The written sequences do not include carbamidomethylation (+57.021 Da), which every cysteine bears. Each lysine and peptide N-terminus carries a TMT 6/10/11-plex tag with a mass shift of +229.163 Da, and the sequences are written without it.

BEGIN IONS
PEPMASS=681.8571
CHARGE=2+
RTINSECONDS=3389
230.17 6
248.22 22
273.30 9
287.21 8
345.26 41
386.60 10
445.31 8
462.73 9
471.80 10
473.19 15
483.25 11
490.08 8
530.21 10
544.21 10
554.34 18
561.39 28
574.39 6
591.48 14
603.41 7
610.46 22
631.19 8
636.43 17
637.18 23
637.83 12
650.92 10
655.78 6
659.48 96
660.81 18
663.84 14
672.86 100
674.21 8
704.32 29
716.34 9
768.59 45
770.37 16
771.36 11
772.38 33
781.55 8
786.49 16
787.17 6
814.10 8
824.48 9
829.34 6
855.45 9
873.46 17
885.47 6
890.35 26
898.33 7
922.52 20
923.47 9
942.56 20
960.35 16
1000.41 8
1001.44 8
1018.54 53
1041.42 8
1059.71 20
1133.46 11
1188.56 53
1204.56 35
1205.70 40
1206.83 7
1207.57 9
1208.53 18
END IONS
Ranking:
1. DQGELTSVER	0.99
PTMs: only the fixed ones
Elemental formula: C53[13C]4H96N15[15N]O22
Theoretical neutral mass: 1361.6990 Da
Error: +0.5 ppm
Intensity explained: 51%
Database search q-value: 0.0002
Protein match: Phospholipase B-like (PAPYR_3919, A0ABQ8UKY2)
Order taken from the database: none
Labelled peaks: b1 = 345.26, a2 = 445.31, b2 = 473.19, y4 = 490.08, b3 = 530.21, y5-17 = 574.39, y5 = 591.48, a4 = 631.19, b4 = 659.48, precursor-18^2+ = 672.86, y6 = 704.32, b5 = 772.38, b6-18 = 855.45, b6 = 873.46, y8 = 890.35, b7-18 = 942.56, b7 = 960.35, y9-18 = 1000.41, y9 = 1018.54, b8-18 = 1041.42, b8 = 1059.71, b9 = 1188.56

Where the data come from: Sample origin: Paratrimastix pyriformis. Sample details: material: cells; tmt channels: differential centrifugation subcellular fractions (LOPIT). The proteins had been digested by trypsin. Spectra were recorded on Orbitrap Fusion using CID fragmentation. Fragment tolerance: 0.5 m/z.